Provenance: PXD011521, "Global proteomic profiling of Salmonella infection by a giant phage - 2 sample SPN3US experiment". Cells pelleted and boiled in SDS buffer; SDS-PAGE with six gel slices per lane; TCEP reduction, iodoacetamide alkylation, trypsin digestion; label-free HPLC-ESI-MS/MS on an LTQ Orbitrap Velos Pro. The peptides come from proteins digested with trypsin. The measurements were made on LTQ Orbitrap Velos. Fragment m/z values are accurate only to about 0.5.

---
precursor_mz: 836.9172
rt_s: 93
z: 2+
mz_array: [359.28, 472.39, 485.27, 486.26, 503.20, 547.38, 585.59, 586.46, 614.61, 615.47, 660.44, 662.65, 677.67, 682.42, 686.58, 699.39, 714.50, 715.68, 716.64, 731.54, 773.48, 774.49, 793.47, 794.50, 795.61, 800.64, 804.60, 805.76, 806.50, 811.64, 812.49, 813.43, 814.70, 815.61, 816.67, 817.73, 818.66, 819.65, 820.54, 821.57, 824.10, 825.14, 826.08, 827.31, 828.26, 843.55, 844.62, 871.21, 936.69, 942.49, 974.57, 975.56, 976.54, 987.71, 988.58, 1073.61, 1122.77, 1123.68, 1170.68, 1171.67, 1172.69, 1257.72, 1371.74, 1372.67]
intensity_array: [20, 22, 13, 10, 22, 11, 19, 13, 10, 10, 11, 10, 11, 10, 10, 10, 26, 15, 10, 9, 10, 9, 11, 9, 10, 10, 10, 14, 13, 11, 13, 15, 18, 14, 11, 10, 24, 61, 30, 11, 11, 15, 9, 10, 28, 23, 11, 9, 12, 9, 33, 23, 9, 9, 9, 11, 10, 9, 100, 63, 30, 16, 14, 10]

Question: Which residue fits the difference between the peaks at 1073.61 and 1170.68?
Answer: The gap is 97.07, which matches proline (P), residue mass 97.05.

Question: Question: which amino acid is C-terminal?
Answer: Arginine, R.

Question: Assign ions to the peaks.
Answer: y3 (359.28) | y4 (472.39) | b4-H2O (485.27) | b4 (503.20) | y5 (585.59) | y12²⁺ (686.58) | b6 (699.39) | y6 (714.50) | y6 iso1 (715.68) | b7-NH3 (813.43) | y7 (843.55) | y7 iso1 (844.62) | b8-NH3 (942.49) | y8 (974.57) | y8 iso1 (975.56) | y9 (1073.61) | y10 (1170.68) | y10 iso1 (1171.67) | y11 (1257.72) | y12 (1371.74) | y12 iso1 (1372.67)

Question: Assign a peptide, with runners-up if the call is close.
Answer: WDNSPVMEEILALR
Confidence in the match: high, 99%
Other possibilities: none

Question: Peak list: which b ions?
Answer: b4 and b6.